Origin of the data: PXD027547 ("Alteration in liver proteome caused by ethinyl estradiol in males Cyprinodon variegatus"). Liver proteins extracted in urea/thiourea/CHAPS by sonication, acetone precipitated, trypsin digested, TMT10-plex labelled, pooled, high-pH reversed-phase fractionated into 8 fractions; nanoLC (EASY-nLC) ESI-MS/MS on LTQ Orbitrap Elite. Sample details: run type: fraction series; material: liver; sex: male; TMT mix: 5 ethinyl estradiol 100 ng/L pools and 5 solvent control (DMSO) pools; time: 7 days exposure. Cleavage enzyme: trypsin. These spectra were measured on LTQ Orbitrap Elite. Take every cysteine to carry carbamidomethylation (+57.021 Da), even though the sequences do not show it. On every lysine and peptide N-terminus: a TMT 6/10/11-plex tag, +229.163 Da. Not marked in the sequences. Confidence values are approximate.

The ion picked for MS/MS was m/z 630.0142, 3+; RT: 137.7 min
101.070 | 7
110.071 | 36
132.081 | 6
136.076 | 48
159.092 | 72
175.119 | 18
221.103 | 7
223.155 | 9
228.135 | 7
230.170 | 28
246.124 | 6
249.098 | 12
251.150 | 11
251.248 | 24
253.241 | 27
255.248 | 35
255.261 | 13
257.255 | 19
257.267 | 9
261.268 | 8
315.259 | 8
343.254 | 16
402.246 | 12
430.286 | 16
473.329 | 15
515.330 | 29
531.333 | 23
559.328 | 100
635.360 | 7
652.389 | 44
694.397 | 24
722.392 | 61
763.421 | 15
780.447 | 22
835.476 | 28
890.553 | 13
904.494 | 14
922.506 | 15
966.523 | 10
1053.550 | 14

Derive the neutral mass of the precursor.
1887.021 Da; that is (m/z − 1.00728) times 3.

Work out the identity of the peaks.
  101.070 imm. Q
  110.071 imm. H
  136.076 imm. Y
  159.092 imm. W
  175.119 y1
  223.155 int(HL-CO)
  228.135 int(LN)
  230.170 intact tag
  251.150 int(HL)
  315.259 a1
  343.254 b1
  402.246 y3
  430.286 b2
  515.330 y4
  531.333 a3
  559.328 b3
  635.360 y5-NH3
  652.389 y5
  694.397 a4
  722.392 b4
  763.421 y6-NH3
  780.447 y6
  835.476 b5
  904.494 b6-H2O
  922.506 b6
  966.523 y7
  1053.550 y8

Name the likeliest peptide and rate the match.
LSEYLSWQHLNLR
Posterior probability: 99%
Could also be: none

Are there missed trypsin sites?
No missed sites.

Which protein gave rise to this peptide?
glutathione transferase (A0A3Q2FE54), residues 94 to 106.

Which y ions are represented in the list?
y1, y3, y4, y5, y6, y7 and y8.

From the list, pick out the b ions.
b1, b2, b3, b4, b5 and b6.